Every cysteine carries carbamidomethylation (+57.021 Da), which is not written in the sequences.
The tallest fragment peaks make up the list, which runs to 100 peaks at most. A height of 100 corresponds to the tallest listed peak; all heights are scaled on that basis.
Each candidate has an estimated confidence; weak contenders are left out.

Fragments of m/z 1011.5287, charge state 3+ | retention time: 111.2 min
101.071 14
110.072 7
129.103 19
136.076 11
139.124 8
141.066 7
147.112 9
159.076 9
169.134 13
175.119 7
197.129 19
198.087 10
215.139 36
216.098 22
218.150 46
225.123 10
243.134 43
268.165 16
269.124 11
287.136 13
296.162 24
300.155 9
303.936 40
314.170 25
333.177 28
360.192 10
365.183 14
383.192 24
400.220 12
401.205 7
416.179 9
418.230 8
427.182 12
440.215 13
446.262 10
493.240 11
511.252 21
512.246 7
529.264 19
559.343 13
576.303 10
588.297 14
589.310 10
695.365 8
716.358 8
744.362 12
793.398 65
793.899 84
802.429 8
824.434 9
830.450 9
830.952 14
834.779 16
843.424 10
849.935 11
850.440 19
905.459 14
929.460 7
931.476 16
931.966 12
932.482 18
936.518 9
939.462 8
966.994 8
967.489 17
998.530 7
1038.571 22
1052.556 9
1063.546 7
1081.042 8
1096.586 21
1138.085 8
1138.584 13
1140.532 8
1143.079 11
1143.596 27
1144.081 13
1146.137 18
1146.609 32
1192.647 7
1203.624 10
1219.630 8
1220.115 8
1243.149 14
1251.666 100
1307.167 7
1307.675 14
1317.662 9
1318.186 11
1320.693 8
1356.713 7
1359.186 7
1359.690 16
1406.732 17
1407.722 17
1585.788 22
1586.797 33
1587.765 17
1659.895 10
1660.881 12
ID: LAAGSPVYLDLAYLPGGGAGHLDQNFFLR
Posterior probability: 90%
Other candidates: none
Modified residues: none
Theoretical neutral mass: 3031.5556 Da
Precursor error: +2.9 ppm
Bonds covered: 12 of 28
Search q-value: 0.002
Source protein: Microtubule-associated protein 1S (Map1s, Q8C052)
Protein's organism: Mus musculus
Measured neutral mass: 3031.564 Da
Cleavage: one end was not made by the enzyme
Stretches of unproven order: L1-S5, P6-L9, D10-L11, P15-G16, A19-H21, Q24-L28
Peak annotations: imm Q at 101.07, imm H at 110.07, imm Y at 136.08, y1 at 175.12, b5 at 400.22, y13++ at 716.36, y15++ at 793.40, y15++ isotope at 793.90, y6 at 824.43, y16++ at 849.94, y16++ isotope at 850.44, y17++ at 931.48, y7 at 939.46, y18++ at 966.99, y18++ isotope at 967.49, y8 at 1052.56, y20++ at 1081.04, y11 at 1317.66, y15 at 1585.79, y15 isotope at 1586.80

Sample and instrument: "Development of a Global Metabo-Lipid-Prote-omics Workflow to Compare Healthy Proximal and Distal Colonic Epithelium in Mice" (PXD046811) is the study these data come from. The specimen is from Mus musculus. Sample details: genotype: wild type; health: healthy. The enzyme used for digestion was trypsin. The spectra come from Q Exactive HF-X, and fragmentation was by HCD.